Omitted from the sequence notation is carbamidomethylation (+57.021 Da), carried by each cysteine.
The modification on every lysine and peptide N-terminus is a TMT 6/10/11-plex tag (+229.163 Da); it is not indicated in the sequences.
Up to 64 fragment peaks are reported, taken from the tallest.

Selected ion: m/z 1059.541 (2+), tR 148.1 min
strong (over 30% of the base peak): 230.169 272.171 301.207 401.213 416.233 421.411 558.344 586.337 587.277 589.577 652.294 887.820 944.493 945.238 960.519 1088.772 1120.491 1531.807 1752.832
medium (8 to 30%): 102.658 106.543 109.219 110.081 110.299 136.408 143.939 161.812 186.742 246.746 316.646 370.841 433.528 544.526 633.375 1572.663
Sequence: ADGLVSLLTTSEDADEPR (prob. 90%)
Bond coverage: 6 of 17
Protein match: Galactokinase 1 (GALK1, A0ABI8ADP9)
Organism: Felis catus
Observed mass: 2117.067 Da
Stretches of unproven order: G3-L4, V5-D13, A14-D15, P17-R18
Peak annotations:
ion	m/z
cleaved tag	230.169
y2	272.171
y5	587.277
b2	416.233
b4	586.337
y3	401.213
b1	301.207
b13	1531.807
a4	558.344

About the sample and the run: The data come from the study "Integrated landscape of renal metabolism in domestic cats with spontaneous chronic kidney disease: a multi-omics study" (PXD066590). In terms of species, the sample is from Felis catus. Proteolysis: trypsin. Instrument | Orbitrap Fusion Lumos.